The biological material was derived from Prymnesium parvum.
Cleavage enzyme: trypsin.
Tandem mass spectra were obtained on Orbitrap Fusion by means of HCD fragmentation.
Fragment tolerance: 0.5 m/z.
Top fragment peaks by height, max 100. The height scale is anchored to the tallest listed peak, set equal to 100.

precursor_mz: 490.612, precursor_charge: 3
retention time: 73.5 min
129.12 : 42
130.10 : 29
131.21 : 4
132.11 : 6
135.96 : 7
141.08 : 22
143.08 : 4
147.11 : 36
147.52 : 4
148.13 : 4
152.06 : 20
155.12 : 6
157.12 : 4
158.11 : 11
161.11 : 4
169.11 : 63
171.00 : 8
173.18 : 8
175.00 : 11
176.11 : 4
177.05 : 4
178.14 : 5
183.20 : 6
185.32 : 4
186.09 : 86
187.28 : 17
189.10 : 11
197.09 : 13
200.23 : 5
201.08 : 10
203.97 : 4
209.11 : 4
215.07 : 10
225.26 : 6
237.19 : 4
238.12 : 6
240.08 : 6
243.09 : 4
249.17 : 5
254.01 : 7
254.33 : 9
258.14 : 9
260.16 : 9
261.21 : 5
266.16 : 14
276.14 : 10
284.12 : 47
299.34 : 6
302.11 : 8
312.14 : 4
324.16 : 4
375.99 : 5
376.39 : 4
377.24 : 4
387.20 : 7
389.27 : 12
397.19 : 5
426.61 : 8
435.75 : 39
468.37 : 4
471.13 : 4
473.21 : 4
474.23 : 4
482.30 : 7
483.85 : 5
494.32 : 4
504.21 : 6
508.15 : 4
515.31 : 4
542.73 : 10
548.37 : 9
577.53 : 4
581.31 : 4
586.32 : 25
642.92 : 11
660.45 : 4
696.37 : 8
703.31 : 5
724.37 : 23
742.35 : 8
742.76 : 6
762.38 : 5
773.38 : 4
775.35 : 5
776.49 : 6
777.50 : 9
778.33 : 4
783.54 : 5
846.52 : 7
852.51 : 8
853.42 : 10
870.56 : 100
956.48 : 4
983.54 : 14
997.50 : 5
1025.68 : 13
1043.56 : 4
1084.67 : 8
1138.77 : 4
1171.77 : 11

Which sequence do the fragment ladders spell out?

The precursor m/z of 490.612 at charge 3+ translates to a neutral mass of 1468.814 Da.

With water plus a proton (19.018) as the starting point, the y ladder from the C-terminus reads:
y1 147.11: +128.09 = K/Q
y2 276.14: +129.03 = E
y3 389.27: +113.13 = L/I
y4 504.21: +114.94 = D
y5 660.45: +156.24 = R
y6 773.38: +112.93 = L/I
y7 870.56: +97.18 = P
y8 983.54: +112.98 = L/I
y9 1084.67: +101.13 = T
y10 1171.77: +87.10 = S
Last y ion to MH+: 298.05 = a gap, left open

Here is the b series, read from the N-terminus and starting from a proton (1.007):
b2 186.09: +185.08 = a mass that would fit A + N, or G + K/Q
b3 299.34: +113.25 = L/I

Putting the steps together: [gap 185.08]LSTLPLRDLE(K/Q). This is not a full sequence. Leu and Ile weigh the same, so both are written L.

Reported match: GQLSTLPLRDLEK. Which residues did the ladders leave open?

- GQ: calculated 185.080, observed 185.08
Total: 1468.825 Da calculated, 1468.814 Da from the precursor.

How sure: high
Annotation: 129.12 is y1-18, 147.11 is y1, 158.11 is a2, 169.11 is b2-17, 186.09 is b2, 258.14 is y2-18, 276.14 is y2, 299.34 is b3, 387.20 is y6^2, 389.27 is y3, 435.75 is y7^2, 504.21 is y4, 542.73 is y9^2, 586.32 is y10^2, 642.92 is y11^2, 660.45 is y5, 773.38 is y6, 852.51 is y7-18, 870.56 is y7, 983.54 is y8, 1084.67 is y9, 1171.77 is y10